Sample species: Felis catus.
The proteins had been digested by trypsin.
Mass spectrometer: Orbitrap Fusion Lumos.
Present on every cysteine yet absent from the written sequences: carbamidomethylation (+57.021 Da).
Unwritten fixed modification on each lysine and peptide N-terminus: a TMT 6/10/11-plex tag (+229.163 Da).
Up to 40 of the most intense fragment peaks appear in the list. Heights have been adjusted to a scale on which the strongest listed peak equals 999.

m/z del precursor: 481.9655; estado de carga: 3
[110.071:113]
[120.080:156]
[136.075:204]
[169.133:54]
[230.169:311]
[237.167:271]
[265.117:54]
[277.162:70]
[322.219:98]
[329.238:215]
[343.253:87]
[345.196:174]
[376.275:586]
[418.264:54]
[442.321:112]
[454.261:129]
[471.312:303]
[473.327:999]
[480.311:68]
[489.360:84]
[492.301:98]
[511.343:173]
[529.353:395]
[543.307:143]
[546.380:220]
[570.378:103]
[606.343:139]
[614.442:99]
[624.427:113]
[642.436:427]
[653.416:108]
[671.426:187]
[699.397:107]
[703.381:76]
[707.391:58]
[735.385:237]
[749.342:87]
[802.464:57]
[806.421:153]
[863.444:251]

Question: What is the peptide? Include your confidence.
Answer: {"VLSLVDDPK": "99%"}

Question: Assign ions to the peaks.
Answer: 473.327 is y2 | 376.275 is y1 | 642.436 is b4 | 529.353 is b3 | 230.169 is cleaved tag | 237.167 is y2^2 | 329.238 is b1 | 511.343 is b3-H2O | 624.427 is b4-H2O | 442.321 is b2 | 614.442 is a4 | 703.381 is y4

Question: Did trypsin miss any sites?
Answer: No.